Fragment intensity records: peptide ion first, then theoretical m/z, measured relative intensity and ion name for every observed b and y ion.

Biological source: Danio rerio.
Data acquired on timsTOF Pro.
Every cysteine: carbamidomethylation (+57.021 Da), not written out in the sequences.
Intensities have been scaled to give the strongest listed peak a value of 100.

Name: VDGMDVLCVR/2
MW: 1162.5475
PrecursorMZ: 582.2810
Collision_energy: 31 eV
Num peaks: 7
215.103 17 b2
272.124 38 b3
274.187 43 y2
518.192 60 b5
547.302 50 y4
646.370 24 y5
761.397 100 y6

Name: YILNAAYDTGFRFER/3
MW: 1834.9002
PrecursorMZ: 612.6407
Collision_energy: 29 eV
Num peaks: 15
277.155 47 b2
304.162 66 y2
390.239 13 b3
451.230 14 y3
456.738 75 y7++
504.282 56 b4
514.251 42 y8++
575.319 13 b5
595.783 43 y9++
631.302 100 y10++
666.820 34 y11++
723.842 78 y12++
780.384 75 y13++
836.926 56 y14++
912.469 35 y7

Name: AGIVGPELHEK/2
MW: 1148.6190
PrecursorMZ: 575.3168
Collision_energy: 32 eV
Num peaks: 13
242.150 29 b3
341.218 33 b4
398.240 11 b5
413.214 37 y3
495.293 20 b6
526.298 34 y4
655.341 11 y5
752.394 100 y6
809.415 43 y7
874.478 5 b9
908.484 25 y8
1003.521 4 b10
1021.568 15 y9

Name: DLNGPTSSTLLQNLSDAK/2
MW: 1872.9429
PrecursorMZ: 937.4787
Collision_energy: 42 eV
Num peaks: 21
218.150 51 y2
229.118 69 b2
333.177 25 y3
343.161 71 b3
400.183 95 b4
420.209 100 y4
533.293 52 y5
598.283 18 b6
647.336 31 y6
685.315 94 b7
772.347 47 b8
775.394 35 y7
873.395 66 b9
888.479 47 y8
986.479 27 b10
1001.563 26 y9
1099.563 36 b11
1102.610 13 y10
1189.642 42 y11
1227.622 18 b12
1276.674 30 y12

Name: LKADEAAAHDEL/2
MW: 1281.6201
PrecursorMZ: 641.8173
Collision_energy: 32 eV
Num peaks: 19
242.186 26 b2
313.223 21 b3
376.171 21 y3
428.250 59 b4
513.230 66 y4
557.293 30 b5
584.267 46 y5
628.330 28 b6
655.305 100 y6
699.367 37 b7
726.342 78 y7
770.404 6 b8
855.384 46 y8
907.463 36 b9
970.411 41 y9
1022.490 26 b10
1041.448 37 y10
1151.533 8 b11
1169.543 7 y11

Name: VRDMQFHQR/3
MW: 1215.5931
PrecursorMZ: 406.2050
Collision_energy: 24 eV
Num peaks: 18
220.622 14 y3++
256.177 10 b2
294.156 14 y4++
303.178 22 y2
315.655 17 b5++
371.204 26 b3
389.189 14 b6++
423.706 28 y6++
440.236 71 y3
457.719 12 b7++
481.219 7 y7++
502.244 81 b4
559.270 16 y8++
587.305 48 y4
630.303 100 b5
715.363 33 y5
777.371 25 b6
914.430 6 b7